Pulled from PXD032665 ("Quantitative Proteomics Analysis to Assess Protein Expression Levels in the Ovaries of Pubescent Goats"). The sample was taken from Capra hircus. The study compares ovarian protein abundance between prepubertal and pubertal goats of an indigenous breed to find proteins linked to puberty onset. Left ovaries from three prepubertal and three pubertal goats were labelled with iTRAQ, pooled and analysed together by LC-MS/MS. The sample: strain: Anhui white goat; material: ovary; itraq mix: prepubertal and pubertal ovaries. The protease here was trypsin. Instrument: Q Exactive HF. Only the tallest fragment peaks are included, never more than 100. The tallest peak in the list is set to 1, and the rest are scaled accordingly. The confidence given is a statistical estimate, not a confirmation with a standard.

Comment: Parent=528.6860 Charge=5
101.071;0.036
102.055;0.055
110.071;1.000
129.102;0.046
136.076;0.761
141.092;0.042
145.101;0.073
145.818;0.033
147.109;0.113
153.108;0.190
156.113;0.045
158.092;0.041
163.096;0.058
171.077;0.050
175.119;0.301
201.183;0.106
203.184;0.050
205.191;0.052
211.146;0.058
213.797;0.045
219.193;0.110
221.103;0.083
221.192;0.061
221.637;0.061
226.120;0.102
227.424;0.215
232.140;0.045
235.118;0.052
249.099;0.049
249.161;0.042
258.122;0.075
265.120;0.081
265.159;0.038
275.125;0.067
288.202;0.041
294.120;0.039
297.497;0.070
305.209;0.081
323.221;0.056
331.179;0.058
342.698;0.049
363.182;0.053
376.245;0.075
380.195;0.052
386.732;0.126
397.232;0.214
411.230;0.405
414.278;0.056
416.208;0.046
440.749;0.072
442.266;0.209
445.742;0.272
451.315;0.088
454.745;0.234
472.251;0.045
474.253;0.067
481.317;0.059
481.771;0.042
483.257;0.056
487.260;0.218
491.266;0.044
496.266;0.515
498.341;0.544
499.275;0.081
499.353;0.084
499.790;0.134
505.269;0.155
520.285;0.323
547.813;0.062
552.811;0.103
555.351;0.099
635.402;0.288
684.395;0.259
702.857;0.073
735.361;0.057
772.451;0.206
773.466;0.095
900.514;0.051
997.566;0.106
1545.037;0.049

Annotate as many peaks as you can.
y1 (175.119), y2 (288.202), y4 (498.341), y5 (635.402), y6 (772.451), y6^2+ (386.732), y7 (900.514), y8 (997.566), y11^2+ (702.857), b1 (442.266), b1^2+ (221.637), b2 (555.351), b3 (684.395), b3^2+ (342.698), b4^2+ (411.230), b5^2+ (454.745), b6^2+ (505.269), y1-17 (158.092), y4-17 (481.317), b5-18^2+ (445.742), b6-18^2+ (496.266), b7-18^2+ (552.811), a1 (414.278), PQ internal (226.120), HP internal (235.118), HH internal (275.125), immonium Q (101.071), immonium E (102.055), immonium H (110.071), immonium Y (136.076), intact tag (305.209)

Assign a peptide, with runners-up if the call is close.
[+304.2054]-HLEHSTIIYEDPQHHPLLR
How sure: 99%
Other contenders: none found

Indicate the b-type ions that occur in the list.
b1, b2, b3, b4, b5 and b6.

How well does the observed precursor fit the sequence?
By calculation the m/z is 528.6857, which means an error of +0.5 ppm.

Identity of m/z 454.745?
m/z 454.745 is due to b5^2+, that is, the first 5 residues (HLEHS), charge 2+.

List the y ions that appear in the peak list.
y1, y2, y4, y5, y6, y7, y8 and y11.